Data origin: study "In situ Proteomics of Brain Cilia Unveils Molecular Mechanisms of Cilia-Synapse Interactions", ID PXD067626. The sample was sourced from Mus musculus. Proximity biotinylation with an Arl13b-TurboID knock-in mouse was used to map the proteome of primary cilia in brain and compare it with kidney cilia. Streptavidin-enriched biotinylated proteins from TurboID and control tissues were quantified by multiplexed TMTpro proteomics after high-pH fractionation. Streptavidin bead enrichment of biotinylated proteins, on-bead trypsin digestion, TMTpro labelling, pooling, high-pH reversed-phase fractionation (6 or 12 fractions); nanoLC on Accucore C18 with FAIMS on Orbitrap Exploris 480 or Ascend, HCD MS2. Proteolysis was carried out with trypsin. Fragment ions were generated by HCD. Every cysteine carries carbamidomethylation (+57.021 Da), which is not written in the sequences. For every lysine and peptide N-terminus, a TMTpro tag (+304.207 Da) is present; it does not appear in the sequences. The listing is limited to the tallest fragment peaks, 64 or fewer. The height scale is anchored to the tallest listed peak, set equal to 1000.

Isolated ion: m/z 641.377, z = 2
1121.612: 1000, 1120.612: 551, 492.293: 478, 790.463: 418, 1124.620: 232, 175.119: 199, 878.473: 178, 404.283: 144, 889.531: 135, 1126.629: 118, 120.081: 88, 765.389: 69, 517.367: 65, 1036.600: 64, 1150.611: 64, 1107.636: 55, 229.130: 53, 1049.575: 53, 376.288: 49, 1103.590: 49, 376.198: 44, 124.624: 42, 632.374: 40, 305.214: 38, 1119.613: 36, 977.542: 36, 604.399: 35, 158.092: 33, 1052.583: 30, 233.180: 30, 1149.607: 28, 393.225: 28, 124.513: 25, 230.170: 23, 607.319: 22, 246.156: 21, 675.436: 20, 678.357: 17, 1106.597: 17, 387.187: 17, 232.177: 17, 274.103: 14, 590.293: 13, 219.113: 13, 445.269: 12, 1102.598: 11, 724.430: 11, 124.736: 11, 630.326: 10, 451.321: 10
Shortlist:
1) VLSADVFAR (prob. 0.99)
Explained intensity: 49%; Backbone bonds with an ion: 8 of 8; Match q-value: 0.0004; Protein match: Methionine--tRNA ligase, cytoplasmic (Mars1, Q68FL6); Organism: Mus musculus; Stretches of unproven order: none
Labelled peaks: 120.08 (F immonium), 158.09 (y1-NH3), 175.12 (y1), 219.11 (FA internal), 229.13 (y2-NH3), 246.16 (y2), 274.10 (SAD internal), 305.21 (tag ion), 376.20 (y3-NH3), 376.29 (a1), 387.19 (LSAD internal), 393.23 (y3), 404.28 (b1), 492.29 (y4), 517.37 (b2), 590.29 (y5-NH3), 604.40 (b3), 607.32 (y5), 632.37 (precursor-H2O²⁺), 675.44 (b4), 678.36 (y6), 765.39 (y7), 790.46 (b5), 878.47 (y8), 889.53 (b6), 1036.60 (b7), 1107.64 (b8)